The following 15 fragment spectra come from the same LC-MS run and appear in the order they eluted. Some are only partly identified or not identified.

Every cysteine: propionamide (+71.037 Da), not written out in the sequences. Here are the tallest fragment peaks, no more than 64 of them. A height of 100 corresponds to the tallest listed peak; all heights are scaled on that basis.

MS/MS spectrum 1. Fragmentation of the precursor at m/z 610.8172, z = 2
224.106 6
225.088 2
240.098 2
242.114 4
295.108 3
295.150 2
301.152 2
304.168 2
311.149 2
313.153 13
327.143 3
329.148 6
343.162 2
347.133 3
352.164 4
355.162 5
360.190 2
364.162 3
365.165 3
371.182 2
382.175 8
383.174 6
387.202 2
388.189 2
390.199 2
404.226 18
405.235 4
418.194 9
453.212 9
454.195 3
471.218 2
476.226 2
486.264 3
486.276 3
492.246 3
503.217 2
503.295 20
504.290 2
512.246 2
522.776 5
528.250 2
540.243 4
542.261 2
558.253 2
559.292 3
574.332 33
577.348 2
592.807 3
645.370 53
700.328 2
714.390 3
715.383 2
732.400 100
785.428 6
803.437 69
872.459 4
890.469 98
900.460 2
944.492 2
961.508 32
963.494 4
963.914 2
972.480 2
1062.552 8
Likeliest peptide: not identified

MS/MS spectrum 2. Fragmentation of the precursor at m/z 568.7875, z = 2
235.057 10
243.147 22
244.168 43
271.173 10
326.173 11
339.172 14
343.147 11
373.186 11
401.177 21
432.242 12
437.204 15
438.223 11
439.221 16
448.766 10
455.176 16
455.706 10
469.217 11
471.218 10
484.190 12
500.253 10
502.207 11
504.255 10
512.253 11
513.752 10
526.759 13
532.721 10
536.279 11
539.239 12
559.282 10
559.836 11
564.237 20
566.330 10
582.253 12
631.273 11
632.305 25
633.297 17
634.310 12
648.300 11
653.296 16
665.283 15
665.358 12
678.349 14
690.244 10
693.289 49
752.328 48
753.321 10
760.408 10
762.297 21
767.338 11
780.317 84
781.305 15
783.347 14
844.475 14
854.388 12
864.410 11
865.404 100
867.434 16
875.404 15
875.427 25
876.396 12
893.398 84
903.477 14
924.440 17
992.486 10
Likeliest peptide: REDYESLPK
Confidence in the match: more likely than not
Marked peaks: y2 +PK = 244.168 | b3 +RED = 401.177 | b4 +Y = 564.237 | b5 +E = 693.289 | b6 +S = 780.317 | b7 +L = 893.398 | b6-H2O = 762.297 | b7-H2O = 875.404 | a3 = 373.186 | a7 = 865.404

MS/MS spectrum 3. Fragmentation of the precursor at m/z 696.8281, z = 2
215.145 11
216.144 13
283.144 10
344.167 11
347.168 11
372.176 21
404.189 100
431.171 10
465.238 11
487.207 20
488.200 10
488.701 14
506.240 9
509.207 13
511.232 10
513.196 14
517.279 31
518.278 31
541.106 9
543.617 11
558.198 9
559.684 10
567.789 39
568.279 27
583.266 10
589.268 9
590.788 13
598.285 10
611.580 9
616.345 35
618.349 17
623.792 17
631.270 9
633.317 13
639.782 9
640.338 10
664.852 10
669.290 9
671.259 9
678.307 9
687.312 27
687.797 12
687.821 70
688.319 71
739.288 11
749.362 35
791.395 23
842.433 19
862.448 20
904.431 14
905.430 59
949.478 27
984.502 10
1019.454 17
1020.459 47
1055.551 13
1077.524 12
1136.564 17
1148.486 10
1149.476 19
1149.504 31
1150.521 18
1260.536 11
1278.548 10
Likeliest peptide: unidentified
Part of the spectrum fits: LEEDGGCVIGGDR (2+, m/z 695.82): y3 = 347.168 | b3 = 372.176 | y4 = 404.189 | b4 = 487.207 | y6 = 616.345 | y9 = 904.431 | y10 = 1019.454

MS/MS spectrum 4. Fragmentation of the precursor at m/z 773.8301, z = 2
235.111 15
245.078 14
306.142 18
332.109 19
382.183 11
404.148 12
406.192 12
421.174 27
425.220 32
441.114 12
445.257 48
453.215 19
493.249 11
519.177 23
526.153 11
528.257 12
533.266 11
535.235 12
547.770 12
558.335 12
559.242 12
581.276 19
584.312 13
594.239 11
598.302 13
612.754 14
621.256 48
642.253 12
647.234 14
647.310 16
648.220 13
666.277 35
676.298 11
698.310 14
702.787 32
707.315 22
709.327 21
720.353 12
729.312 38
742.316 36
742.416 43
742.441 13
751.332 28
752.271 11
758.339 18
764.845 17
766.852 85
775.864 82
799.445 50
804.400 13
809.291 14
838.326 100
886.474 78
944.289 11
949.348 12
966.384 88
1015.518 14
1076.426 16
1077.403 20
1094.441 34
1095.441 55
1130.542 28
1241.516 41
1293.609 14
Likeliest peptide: unidentified

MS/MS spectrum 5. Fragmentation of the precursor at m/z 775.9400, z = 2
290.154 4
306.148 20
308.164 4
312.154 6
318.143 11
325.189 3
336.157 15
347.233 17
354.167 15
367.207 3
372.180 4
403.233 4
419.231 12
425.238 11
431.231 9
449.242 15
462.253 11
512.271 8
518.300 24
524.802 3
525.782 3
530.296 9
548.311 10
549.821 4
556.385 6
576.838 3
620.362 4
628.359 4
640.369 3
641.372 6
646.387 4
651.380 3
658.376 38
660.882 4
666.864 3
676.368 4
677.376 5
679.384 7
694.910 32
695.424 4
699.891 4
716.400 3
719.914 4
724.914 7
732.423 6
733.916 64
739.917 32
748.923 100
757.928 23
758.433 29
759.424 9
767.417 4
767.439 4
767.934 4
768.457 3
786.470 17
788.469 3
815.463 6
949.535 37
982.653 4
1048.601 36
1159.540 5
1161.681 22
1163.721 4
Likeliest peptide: no peptide assigned

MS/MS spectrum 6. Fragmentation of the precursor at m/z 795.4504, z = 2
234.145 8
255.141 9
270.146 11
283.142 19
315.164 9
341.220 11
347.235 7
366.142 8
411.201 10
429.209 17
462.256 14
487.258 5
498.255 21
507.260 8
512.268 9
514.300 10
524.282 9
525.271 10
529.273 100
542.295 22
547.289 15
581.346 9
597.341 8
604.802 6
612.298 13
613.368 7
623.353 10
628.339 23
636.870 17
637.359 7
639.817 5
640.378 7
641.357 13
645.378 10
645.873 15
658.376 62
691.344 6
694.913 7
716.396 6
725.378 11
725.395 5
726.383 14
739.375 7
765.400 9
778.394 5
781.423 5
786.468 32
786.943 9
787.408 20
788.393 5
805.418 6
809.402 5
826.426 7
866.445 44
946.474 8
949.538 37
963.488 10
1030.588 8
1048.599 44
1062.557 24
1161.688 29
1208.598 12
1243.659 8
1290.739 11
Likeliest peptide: no peptide assigned

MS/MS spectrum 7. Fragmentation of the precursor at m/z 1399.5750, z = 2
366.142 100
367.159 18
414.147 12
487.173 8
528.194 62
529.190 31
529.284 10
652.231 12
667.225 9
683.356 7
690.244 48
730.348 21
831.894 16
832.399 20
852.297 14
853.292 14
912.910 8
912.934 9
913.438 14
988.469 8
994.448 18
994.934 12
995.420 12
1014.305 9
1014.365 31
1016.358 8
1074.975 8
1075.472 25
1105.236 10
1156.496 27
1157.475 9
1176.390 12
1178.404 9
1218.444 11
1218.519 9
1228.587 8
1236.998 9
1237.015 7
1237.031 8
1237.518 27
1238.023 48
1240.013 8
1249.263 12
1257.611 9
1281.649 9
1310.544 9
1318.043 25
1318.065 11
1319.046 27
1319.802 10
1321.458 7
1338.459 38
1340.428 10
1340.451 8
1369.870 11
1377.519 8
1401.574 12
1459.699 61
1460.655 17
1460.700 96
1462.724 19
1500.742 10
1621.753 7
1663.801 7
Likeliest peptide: no peptide assigned

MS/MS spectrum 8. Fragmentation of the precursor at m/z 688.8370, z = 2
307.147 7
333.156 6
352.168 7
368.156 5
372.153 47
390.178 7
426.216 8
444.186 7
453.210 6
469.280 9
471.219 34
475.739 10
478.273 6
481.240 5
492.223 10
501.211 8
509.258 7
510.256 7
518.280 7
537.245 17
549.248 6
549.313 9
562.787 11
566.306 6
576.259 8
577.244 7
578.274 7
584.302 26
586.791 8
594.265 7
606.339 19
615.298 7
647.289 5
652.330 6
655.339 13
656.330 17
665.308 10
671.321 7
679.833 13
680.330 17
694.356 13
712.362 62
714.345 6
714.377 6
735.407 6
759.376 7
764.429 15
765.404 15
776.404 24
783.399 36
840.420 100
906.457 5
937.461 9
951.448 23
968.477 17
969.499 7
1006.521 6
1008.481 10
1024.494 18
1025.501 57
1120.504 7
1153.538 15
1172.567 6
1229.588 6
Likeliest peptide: none found

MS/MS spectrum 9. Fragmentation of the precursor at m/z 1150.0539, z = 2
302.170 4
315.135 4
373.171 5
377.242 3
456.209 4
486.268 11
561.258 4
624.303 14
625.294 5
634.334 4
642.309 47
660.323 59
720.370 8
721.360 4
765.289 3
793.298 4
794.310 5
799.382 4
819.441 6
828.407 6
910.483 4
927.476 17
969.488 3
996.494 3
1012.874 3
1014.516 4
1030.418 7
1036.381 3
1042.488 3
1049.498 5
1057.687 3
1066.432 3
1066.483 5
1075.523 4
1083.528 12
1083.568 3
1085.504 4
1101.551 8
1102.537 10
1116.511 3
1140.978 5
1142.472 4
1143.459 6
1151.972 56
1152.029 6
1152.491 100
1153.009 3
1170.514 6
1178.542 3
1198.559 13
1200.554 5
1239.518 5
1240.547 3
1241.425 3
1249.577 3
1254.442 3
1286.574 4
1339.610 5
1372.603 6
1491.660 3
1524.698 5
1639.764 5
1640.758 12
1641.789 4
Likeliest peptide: SSPTTSVPAVSSPPMGNQSGQSVP
Confidence in the match: highly likely
Marked peaks: y3 +SVP = 302.170 | y12 = 1198.559 | y14 +SS = 1372.603 | y17 +PAV = 1639.764 | b4 = 373.171 | b6 +TS = 561.258 | b7 +V = 660.323 | b9 +PA = 828.407 | b10 +V = 927.476 | b11 +S = 1014.516 | b12 +S = 1101.551 | y16-H2O = 1524.698 | b5-H2O = 456.209 | b7-H2O = 642.309 | b11-H2O = 996.494 | b12-H2O = 1083.528

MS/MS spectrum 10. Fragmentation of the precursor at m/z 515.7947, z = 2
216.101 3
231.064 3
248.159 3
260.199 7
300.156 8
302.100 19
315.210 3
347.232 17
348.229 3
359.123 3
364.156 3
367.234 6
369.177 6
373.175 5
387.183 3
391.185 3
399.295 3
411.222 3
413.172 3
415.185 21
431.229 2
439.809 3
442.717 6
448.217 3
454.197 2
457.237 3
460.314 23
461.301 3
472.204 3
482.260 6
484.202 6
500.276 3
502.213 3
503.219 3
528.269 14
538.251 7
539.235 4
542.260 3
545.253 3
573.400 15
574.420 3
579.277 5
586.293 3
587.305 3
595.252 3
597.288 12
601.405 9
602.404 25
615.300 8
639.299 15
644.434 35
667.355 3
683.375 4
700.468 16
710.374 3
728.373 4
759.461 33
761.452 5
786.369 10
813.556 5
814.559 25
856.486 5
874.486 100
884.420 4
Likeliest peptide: GVDDALLSLK
Confidence in the match: almost certain
Marked peaks: y2 +LK = 260.199 | y3 +S = 347.232 | y4 +L = 460.314 | y5 +L = 573.400 | y6 +A = 644.434 | y7 +D = 759.461 | y8 +D = 874.486 | y8-H2O = 856.486 | int DD = 231.064 | int DAL = 300.156 | int DDA = 302.100 | int DDAL = 415.185

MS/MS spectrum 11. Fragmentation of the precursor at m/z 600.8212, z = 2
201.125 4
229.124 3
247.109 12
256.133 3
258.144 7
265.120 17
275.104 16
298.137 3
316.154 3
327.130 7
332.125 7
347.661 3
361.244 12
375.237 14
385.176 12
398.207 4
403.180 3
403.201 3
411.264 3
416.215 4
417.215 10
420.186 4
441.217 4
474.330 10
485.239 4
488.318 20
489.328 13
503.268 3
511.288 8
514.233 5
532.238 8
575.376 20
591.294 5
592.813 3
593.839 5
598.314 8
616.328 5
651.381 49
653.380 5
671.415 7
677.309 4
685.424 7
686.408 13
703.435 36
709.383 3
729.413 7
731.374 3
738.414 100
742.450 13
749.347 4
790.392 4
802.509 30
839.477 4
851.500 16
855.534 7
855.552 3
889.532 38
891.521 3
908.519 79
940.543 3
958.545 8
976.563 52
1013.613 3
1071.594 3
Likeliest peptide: EYGLSYLSLR
Confidence in the match: almost certain
Marked peaks: y3 +SLR = 375.237 | y4 +L = 488.318 | y5 +Y = 651.381 | y6 +S = 738.414 | y7 +L = 851.500 | y8 +G = 908.519 | b2-H2O = 275.104 | b3-H2O = 332.125 | b5-H2O = 532.238 | a2 = 265.120 | int LS = 201.125 | int GLS = 258.144

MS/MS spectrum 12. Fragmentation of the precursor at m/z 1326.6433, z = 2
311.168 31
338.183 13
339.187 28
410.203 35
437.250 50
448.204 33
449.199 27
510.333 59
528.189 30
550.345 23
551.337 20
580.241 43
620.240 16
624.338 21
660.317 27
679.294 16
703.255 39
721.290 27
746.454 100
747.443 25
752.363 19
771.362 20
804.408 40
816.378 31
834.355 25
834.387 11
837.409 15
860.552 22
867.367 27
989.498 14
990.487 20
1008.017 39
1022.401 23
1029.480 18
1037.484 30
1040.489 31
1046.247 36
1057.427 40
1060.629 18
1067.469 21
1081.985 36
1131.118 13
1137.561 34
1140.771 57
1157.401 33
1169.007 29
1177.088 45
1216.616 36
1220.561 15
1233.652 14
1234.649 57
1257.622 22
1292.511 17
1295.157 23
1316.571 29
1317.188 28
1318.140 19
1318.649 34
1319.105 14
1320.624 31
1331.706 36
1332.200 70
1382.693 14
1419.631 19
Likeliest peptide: AAASM[+15.9949]GDTLSEQQLGDSDIPVIVYR
Confidence in the match: highly likely
Marked peaks: y2 +YR = 338.183 | y3 +V = 437.250 | y4 +I = 550.345 | y6 +PV = 746.454 | y11 = 1233.652 | b7 = 620.240 | b8 +T = 721.290 | b9 +L = 834.355 | b14 = 1419.631 | y11-NH3 = 1216.616 | y18-H2O++ = 1008.017 | prec-NH3++ = 1318.140 | prec-NH3++ isotope = 1318.649

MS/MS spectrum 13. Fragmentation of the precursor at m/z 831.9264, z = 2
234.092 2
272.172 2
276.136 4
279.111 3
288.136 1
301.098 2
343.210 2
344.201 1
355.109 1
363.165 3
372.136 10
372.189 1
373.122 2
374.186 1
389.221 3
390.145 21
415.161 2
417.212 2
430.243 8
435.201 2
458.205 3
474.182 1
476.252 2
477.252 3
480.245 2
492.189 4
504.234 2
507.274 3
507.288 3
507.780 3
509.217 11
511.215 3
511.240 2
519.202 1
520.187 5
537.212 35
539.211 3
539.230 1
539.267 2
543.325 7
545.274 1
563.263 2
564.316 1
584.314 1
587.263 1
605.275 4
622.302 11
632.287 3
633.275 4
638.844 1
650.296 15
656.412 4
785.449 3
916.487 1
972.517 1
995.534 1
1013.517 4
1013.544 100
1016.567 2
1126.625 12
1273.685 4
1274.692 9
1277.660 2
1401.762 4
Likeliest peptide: unassigned

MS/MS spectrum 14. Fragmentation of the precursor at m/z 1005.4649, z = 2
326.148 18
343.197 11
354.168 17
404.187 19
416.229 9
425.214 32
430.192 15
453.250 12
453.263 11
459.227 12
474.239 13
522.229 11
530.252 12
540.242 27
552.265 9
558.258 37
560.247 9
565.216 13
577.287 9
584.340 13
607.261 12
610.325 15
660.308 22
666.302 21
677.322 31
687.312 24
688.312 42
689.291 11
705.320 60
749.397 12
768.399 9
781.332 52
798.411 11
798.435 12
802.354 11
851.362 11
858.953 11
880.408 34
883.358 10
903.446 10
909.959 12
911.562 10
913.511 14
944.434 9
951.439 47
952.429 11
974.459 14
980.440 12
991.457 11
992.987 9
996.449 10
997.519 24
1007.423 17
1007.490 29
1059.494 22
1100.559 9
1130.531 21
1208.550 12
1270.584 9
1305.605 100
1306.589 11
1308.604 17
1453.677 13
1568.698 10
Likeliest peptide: no confident match

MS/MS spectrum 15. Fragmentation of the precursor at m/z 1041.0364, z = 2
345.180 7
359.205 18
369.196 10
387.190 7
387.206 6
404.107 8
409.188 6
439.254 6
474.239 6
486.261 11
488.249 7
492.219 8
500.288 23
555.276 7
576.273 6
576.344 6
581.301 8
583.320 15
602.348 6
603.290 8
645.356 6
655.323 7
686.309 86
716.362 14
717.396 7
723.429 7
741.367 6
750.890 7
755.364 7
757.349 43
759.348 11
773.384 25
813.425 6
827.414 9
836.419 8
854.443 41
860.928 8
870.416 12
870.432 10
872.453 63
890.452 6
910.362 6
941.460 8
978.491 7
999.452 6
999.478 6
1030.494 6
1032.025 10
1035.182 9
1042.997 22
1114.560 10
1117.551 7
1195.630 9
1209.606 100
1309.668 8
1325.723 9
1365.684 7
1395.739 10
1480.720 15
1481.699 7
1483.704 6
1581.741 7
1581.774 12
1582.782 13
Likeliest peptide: none found

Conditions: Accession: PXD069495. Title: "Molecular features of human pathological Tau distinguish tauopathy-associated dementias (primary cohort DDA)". Organism: Homo sapiens. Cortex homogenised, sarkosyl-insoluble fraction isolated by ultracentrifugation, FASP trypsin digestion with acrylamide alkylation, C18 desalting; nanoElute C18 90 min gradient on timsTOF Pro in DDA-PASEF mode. Experimental condition: material: cerebral cortex; clinical group: chronic traumatic encephalopathy; extract: sarkosyl-insoluble fraction. Proteolysis was carried out with trypsin. The mass spectrometer used for acquisition was timsTOF Pro.